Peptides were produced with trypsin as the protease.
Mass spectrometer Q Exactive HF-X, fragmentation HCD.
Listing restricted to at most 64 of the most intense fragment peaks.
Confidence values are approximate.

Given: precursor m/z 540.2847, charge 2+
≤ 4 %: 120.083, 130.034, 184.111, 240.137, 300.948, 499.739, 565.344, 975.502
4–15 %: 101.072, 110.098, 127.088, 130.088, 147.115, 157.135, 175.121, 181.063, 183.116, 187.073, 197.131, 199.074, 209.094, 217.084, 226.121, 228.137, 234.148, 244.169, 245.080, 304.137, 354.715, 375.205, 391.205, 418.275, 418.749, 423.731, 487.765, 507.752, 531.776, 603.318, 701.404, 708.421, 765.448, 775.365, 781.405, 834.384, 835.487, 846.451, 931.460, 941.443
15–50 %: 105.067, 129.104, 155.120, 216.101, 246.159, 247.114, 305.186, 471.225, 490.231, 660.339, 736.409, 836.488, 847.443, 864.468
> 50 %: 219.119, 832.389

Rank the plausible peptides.
SQQGNFIASK - 99%

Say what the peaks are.
216.101 [b2] | 129.104 [y1-H2O] | 736.409 [y7] | 864.468 [y8] | 847.443 [y8-NH3] | 305.186 [y3] | 531.776 [precursor-NH3(2+)] | 147.115 [y1] | 234.148 [y2] | 101.072 [immonium Q] | 199.074 [b2-NH3] | 418.275 [y4] | 130.088 [y1-NH3] | 846.451 [y8-H2O] | 423.731 [y8-H2O(2+)] | 487.765 [y9-H2O(2+)] | 565.344 [y5] | 975.502 [y9-NH3] | 120.083 [immonium F]
Likely interfering peptide: M[+15.9949]VGDGIDEAR/2 at m/z 539.75, with 175.121 [y1] | 246.159 [y2] | 247.114 [b2] | 304.137 [b3] | 375.205 [y3] | 490.231 [y4] | 603.318 [y5] | 660.339 [y6] | 775.365 [y7] | 832.389 [y8] | 931.460 [y9]